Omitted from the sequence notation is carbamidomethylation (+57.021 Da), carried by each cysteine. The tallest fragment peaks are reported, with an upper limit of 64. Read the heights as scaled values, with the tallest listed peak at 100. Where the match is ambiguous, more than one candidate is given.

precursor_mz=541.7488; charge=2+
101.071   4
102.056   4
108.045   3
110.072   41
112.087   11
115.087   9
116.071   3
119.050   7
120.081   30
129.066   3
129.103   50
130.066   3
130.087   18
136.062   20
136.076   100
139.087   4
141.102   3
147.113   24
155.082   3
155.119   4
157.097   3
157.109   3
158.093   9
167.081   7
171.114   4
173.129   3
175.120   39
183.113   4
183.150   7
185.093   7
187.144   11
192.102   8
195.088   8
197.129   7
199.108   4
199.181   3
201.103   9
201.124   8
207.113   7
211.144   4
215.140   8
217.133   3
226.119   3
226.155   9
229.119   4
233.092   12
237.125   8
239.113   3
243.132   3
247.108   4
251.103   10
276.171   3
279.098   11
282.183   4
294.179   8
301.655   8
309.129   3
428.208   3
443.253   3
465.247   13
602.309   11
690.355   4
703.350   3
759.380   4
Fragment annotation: immonium Y at 136.08, y1-H2O at 129.10, immonium H at 110.07, immonium F at 120.08, y1 at 147.11, y1-NH3 at 130.09, y4 at 465.25, y5 at 602.31, b2 at 279.10, a2 at 251.10, y2 at 294.18, y5++ at 301.66, int. HG at 195.09, int. HGN at 309.13, y6 at 703.35, y2-H2O at 276.17, int. TH at 239.11
Likeliest peptide: YDTTHGNFK 0.99
PTMs: none | Molecular formula: C48H67N13O16 | Calculated mass: 1081.4829 Da | Precursor error: +0.2 ppm | Backbone bonds with an ion: 6 of 8 | Organism: Neurospora crassa | Neutral mass: 1081.483 Da

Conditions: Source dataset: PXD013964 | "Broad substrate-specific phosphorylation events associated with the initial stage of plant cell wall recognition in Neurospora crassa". The biological source of the sample is Neurospora crassa. The sample: strain: FGSC 2489; genotype: wild type; medium: Vogel's salts, pre-grown on 2% sucrose; treatment: glucomannodextrins; dose: 2 mM; time: 2 minute; extract: IMAC phosphopeptide enrichment. Digestion: trypsin. Which instrument? Q Exactive.